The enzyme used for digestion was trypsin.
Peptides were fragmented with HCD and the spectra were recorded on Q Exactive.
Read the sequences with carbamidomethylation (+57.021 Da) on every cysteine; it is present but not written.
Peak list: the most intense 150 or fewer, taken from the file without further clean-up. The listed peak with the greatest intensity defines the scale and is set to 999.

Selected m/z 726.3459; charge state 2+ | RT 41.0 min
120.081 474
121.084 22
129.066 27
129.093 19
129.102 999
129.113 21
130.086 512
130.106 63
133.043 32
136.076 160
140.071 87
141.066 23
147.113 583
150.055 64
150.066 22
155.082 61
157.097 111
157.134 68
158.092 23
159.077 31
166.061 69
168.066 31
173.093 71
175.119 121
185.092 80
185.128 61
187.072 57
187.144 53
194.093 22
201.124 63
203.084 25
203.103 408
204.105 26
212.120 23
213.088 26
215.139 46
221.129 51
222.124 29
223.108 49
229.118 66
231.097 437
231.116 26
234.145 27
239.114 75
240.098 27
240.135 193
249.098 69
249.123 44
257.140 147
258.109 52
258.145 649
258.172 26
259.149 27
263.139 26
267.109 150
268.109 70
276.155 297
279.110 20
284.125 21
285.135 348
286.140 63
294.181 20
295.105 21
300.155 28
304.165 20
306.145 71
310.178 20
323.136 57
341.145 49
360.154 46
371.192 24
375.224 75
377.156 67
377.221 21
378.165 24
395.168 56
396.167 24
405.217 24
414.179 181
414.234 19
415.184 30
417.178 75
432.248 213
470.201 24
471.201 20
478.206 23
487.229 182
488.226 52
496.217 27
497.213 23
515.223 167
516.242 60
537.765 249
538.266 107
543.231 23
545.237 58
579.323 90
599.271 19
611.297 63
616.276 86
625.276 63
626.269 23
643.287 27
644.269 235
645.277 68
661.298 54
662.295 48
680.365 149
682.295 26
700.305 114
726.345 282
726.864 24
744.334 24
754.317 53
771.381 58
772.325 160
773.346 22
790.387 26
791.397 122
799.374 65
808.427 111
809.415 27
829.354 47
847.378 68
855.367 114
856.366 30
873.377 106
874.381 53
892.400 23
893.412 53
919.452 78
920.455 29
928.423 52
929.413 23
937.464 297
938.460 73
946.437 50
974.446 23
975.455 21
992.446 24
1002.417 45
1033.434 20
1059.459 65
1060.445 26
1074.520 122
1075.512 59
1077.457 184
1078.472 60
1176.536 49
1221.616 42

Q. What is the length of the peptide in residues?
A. 12 residues.

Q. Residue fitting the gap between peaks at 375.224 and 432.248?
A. The gap amounts to 57.024; the matching residue is glycine (G) at residue mass 57.021.

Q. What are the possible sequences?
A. {"TEFHEQTFGVEK": "99%"}

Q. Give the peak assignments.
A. 147.113 y1, 276.155 y2, 375.224 y3, 432.248 y4, 579.323 y5, 680.365 y6, 808.427 y7, 937.464 y8, 1074.520 y9, 537.765 y9^2, 611.297 y10^2, 231.097 b2, 378.165 b3, 515.223 b4, 644.269 b5, 772.325 b6, 873.377 b7, 1077.457 b9, 1176.536 b10, 129.102 y1-H2O, 130.086 y1-NH3, 258.145 y2-H2O, 414.234 y4-H2O, 791.397 y7-NH3, 919.452 y8-H2O, 213.088 b2-H2O, 360.154 b3-H2O, 497.213 b4-H2O, 754.317 b6-H2O, 855.367 b7-H2O, 1002.417 b8-H2O, 1059.459 b9-H2O, 1060.445 b9-NH3, 203.103 a2, 487.229 a4, 616.276 a5, 744.334 a6, 726.345 parent^2, 157.097 GV internal, 201.124 VE-CO internal, 221.129 TF-CO internal, 229.118 VE internal, 239.114 HE-CO internal, 240.098 EQ-H2O internal, 249.098 HE-H2O internal, 249.123 TF internal, 257.140 FH-CO internal, 258.109 EQ internal, 267.109 HE internal, 285.135 FH internal, 286.140 GVE internal, 304.165 FGV internal, 306.145 TFG internal, 377.156 HEQ-H2O internal, 395.168 HEQ internal, 396.167 EFH-H2O internal, 405.217 TFGV internal, 414.179 EFH internal, 496.217 HEQT internal, 120.081 immonium F, 121.084 immonium F M+1, 130.106 y1-H2O M+1, 204.105 a2 M+1, 259.149 y2-H2O M+1, 415.184 EFH internal M+1, 538.266 y9^2 M+1, 645.277 b5 M+1, 856.366 b7-H2O M+1, 874.381 b7 M+1, 920.455 y8-H2O M+1, 938.460 y8 M+1

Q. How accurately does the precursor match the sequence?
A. Calc. m/z 726.3437, error +3.0 ppm.

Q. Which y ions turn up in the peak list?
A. y1, y2, y3, y4, y5, y6, y7, y8, y9 and y10.

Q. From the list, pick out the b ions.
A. b2, b3, b4, b5, b6, b7, b9 and b10.